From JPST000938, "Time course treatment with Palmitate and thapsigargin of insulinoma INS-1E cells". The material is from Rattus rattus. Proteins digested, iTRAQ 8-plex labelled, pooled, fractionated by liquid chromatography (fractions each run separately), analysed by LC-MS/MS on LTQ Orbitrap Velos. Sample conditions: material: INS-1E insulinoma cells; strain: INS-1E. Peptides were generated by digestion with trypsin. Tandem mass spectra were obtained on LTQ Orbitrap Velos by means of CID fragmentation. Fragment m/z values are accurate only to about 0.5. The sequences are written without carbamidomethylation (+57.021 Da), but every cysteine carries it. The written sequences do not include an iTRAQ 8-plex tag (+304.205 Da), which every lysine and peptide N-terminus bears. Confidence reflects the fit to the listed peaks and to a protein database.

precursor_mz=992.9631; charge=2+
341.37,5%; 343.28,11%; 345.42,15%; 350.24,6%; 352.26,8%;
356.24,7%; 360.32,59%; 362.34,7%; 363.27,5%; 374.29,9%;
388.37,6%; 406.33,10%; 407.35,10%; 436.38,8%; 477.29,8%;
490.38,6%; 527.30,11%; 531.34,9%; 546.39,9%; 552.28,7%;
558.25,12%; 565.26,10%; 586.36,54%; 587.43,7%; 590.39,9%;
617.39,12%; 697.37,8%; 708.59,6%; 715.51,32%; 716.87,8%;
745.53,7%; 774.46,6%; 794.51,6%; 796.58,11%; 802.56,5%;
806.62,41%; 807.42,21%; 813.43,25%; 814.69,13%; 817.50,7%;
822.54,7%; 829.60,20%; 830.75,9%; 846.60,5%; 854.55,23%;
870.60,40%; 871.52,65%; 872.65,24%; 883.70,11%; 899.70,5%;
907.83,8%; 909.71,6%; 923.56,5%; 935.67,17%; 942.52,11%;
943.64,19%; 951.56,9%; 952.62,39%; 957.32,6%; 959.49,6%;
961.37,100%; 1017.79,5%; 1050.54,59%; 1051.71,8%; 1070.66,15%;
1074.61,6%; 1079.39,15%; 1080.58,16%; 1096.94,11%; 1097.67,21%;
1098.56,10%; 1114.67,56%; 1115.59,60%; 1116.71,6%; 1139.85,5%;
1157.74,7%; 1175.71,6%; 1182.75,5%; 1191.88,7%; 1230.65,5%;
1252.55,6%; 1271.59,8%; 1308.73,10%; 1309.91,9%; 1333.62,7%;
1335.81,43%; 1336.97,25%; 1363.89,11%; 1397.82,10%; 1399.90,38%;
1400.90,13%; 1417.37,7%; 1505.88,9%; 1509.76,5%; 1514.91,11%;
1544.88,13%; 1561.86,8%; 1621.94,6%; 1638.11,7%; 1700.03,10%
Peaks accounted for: 360.32 [y_3]; 586.36 [y_5]; 715.51 [y_6]; 871.52 [y_7]; 436.38 [y_7++]; 1115.59 [y_9]; 1230.65 [y_10]; 406.33 [b_1]; 870.60 [b_5]; 1114.67 [b_7]; 1399.90 [b_9]; 343.28 [y_3-NH3]; 697.37 [y_6-H2O]; 854.55 [y_7-NH3]; 1097.67 [y_9-H2O]; 1561.86 [y_13-H2O]; 587.43 [y_5 isotope]; 872.65 [y_7 isotope]; 1098.56 [y_9-H2O isotope]; 1116.71 [y_9 isotope]; 1400.90 [b_9 isotope]
Assignment: TTM(ox)TDEDREPENAR [99%]
Modified residues: oxidation on M3
Molecular formula: C71[13C]7H129N24[15N]O33S
Precursor error: +0.3 ppm
Share of listed intensity explained: 36%
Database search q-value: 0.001
Precursor neutral mass: 1983.912 Da
Residues whose order the peaks leave open: T2-T4, E6-D7, P10-E11, N12-R14